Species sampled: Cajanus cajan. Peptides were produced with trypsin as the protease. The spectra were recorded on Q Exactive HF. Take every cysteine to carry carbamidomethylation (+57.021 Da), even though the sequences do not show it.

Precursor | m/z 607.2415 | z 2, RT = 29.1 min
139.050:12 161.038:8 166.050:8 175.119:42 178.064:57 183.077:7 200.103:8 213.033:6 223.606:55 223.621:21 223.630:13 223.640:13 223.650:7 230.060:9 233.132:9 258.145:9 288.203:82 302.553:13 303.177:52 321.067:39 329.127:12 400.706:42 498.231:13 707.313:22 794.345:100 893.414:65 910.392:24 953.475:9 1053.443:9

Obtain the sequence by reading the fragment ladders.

A neutral mass of 1212.468 Da follows from the precursor at m/z 607.2415 with charge 2+.

y series, reading in from the C-terminus, initial value water plus a proton (19.018):
y1 175.119: +156.101 = R
y2 288.203: +113.084 = L/I
y? 707.313: +419.110 = an unassigned stretch
y? 794.345: +87.032 = S
y? 893.414: +99.069 = V
y? 1053.443: +160.029 = C(+57.02)
Between the last y ion and the whole peptide (MH+): 160.03 = C(+57.02)

Putting the steps together: CCVS[gap 419.110]LR. This is not a full sequence. Mass does not tell L from I, so L stands for either.

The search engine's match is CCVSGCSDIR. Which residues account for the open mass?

The gap of 419.110 is GC[+57.0215]SD, calculated 419.111.
Total: 1212.469 Da calculated, 1212.468 Da from the precursor.

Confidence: almost certain, 99%
Assigned peaks:
175.119	y(1)
288.203	y(2)
321.067	b(2)
707.313	y(6)
794.345	y(7)
893.414	y(8)
1053.443	y(9)